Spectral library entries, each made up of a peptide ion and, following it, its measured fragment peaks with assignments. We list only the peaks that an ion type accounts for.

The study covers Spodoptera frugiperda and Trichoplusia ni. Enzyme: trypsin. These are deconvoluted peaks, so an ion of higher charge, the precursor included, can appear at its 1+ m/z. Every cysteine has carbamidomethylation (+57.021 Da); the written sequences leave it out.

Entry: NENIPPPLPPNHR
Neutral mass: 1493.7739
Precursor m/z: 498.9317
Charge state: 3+
175.119=4 = y1;
216.098=5 = a2;
244.093=8 = b2;
358.138=5 = b3;
471.222=7 = b4;
523.276=17 = y4;
568.279=18 = b5;
620.327=100 = y5;
830.466=24 = y7;
927.518=33 = y8;
1024.571=32 = y9
How sure: 99%